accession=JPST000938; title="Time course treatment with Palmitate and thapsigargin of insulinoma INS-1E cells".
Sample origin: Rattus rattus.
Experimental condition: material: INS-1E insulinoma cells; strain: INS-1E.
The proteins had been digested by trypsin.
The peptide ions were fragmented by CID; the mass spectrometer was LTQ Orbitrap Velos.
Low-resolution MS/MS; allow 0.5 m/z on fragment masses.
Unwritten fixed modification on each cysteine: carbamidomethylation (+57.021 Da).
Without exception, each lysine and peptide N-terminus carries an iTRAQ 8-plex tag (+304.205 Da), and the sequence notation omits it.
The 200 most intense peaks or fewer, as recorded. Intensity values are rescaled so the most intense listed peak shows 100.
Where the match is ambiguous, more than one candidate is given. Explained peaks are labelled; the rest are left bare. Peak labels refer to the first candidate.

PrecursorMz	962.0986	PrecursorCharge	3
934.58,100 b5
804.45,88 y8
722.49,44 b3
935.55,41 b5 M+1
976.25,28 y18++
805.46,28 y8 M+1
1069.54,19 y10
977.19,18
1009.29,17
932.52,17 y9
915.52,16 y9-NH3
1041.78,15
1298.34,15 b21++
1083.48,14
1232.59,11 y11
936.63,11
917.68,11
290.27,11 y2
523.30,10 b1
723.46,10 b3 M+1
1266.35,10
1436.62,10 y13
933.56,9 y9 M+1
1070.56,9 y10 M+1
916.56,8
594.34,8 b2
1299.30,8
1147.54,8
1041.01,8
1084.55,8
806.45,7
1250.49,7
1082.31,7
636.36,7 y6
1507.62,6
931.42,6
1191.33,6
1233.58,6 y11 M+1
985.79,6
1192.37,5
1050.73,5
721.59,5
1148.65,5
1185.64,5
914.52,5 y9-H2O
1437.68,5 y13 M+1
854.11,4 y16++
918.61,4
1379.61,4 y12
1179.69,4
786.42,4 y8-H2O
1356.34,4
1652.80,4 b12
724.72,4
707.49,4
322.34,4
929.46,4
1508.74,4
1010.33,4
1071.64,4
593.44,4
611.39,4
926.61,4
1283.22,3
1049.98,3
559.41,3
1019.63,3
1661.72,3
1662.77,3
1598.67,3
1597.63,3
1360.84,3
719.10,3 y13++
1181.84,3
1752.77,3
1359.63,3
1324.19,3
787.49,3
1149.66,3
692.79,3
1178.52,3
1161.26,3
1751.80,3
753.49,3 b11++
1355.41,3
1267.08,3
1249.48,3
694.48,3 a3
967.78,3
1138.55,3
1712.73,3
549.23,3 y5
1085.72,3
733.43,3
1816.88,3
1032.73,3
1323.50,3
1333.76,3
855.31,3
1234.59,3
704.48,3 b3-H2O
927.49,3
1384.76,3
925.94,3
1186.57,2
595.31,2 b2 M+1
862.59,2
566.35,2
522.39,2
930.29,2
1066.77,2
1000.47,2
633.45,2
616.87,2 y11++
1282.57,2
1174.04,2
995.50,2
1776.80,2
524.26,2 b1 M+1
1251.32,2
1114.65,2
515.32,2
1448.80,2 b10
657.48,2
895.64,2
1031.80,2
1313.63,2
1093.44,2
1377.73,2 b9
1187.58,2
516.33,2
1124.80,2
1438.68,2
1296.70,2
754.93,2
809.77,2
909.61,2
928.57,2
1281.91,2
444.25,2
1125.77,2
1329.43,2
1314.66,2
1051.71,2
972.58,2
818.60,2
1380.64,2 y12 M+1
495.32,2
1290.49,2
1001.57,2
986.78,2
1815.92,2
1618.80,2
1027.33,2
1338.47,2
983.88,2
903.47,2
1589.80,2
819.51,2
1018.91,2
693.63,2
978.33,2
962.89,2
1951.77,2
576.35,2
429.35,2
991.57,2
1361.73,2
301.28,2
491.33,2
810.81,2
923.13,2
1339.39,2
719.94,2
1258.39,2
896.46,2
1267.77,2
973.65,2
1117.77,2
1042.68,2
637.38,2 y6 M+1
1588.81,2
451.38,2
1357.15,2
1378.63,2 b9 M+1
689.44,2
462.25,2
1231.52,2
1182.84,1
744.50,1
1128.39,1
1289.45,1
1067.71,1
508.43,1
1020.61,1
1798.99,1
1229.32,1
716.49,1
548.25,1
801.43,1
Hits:
1. W[Dioxidation]AQPDPM[Oxidation]AQAGFYHQPASSGDDR - 70%
2. W[Dioxidation]AQPDP[Oxidation]MAQAGFYHQPASSGDDR - 15%
The site of the modification is ambiguous.
Source protein: Dual E2 ubiquitin-conjugating enzyme/E3 ubiquitin-protein ligase BIRC6 (Birc6, A0A0G2JZ53)